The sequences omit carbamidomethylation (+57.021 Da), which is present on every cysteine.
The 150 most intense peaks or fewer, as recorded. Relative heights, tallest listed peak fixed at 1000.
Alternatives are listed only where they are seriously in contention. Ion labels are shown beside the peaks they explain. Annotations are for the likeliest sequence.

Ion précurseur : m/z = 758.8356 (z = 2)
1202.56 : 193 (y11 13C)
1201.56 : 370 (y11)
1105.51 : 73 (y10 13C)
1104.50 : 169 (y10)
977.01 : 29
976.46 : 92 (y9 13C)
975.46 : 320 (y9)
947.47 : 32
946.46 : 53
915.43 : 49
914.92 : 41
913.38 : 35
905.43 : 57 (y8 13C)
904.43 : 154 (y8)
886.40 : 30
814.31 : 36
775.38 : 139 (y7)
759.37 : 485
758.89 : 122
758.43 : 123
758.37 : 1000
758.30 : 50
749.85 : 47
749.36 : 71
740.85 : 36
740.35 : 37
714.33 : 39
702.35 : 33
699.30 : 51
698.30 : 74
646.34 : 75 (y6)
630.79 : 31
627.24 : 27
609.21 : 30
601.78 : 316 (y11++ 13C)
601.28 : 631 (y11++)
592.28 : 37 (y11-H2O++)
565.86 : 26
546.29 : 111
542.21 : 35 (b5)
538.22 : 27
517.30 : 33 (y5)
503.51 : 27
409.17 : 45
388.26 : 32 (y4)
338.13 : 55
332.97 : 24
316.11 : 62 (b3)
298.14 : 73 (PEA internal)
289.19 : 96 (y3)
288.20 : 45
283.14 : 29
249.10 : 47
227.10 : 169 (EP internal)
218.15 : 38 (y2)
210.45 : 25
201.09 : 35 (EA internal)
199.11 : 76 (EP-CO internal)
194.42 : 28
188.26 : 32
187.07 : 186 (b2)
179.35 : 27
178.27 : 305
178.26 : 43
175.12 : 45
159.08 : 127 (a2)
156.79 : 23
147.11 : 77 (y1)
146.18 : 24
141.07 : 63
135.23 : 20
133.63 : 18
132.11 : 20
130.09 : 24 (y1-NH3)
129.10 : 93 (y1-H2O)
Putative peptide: GEEPEAEEEEVAAK [almost certain, 99%]
Mods: none
Theoretical neutral mass: 1515.6577 Da
Share of listed intensity explained: 51%
Bonds covered: 12 of 13
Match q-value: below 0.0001
From protein: Neurofilament medium polypeptide (NEFM, A0A2I3LY52)
Protein positions: 497-510

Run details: Experimental condition: organism: Papio (baboon). Digestion of the proteins employed trypsin. MS/MS on Orbitrap Fusion Lumos, fragmentation by HCD.